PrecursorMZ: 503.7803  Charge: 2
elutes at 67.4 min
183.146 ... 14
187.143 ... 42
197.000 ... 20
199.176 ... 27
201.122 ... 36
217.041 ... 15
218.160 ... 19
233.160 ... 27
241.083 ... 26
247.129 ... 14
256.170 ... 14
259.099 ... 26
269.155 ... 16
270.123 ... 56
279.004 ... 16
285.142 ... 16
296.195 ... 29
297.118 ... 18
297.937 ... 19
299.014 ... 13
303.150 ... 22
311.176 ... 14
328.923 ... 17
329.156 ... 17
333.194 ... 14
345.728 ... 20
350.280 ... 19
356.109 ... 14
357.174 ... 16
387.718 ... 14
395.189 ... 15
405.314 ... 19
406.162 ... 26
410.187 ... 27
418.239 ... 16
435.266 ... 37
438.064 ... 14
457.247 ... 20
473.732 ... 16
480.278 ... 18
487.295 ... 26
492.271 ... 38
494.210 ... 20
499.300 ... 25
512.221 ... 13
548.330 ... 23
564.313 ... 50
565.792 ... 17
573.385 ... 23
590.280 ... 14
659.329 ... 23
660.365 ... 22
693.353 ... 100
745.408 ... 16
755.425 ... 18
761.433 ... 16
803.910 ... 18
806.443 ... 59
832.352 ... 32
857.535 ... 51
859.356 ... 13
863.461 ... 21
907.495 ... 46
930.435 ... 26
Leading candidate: VTLEEFLR - toss-up or LSLEEFIR - toss-up
The evidence is split between these peptides.
Marked peaks, assuming the first: 435.27 y3+ +FLR, 564.31 y4+ +E, 693.35 y5+ +E, 806.44 y6+ +L, 907.50 y7+ +T, 201.12 b2+ +VT, 418.24 y3-NH3+, 296.20 b3-H2O+, 406.16 internal-EEF

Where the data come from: Material from Rattus norvegicus was analysed. Protease used: trypsin. The instrument in this experiment was impact II.